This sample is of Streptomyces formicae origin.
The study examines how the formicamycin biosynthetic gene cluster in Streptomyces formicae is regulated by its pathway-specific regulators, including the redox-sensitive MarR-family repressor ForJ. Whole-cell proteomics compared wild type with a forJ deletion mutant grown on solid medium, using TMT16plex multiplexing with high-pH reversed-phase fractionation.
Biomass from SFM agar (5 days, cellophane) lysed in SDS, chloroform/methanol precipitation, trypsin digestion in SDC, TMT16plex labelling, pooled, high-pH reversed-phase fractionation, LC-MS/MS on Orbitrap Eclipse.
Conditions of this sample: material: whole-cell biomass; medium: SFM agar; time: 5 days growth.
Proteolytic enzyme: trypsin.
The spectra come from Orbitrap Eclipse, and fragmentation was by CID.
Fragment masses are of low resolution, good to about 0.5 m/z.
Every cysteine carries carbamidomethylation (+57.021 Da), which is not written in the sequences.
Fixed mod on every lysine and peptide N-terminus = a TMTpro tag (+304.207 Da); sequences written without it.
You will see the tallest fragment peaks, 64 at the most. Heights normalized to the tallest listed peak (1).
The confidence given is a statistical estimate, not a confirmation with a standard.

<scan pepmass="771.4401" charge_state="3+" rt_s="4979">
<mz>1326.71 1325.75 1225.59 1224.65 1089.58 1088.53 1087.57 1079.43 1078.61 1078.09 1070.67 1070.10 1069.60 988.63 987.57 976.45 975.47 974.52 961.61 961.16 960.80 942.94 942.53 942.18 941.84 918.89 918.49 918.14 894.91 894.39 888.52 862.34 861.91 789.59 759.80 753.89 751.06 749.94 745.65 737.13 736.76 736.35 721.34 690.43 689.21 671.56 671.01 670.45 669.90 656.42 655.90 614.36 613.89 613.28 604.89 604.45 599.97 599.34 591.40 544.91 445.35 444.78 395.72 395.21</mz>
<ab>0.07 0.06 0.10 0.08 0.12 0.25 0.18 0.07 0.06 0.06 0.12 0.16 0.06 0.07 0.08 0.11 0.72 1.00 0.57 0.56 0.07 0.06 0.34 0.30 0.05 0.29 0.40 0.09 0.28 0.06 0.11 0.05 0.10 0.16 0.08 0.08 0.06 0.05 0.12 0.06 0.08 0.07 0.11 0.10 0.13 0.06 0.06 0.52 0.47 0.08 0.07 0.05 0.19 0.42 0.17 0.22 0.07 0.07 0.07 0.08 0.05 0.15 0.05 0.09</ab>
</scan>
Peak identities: b5(2+) (395.21), b6(2+) (444.78), b3 (591.40), b9-18(2+) or y11-17(2+) (604.45), b9(2+) or y11(2+) (613.28), b10(2+) (669.90), y14-17(2+) or y14-18(2+) (753.89), b5 (789.59), y16(2+) (861.91), b6 (888.52), y18(2+) (961.16), y9 (974.52), y9+i (975.47), b7 (987.57), b7+i (988.63), b8-18 (1070.67), y10 (1087.57), b8 (1088.53), b8+i (1089.58), y11 (1224.65), b9 (1225.59), y12 (1325.75)
Rank 1: SAQVVVVTHLPQVAAFADR (confident, 99%)
Modifications: only the fixed ones
Calculated monoisotopic mass: 2311.2973 Da
Precursor mass error: +0.5 ppm
Explained intensity: 48%
Bond coverage: 8 of 18
Measured neutral mass: 2311.298 Da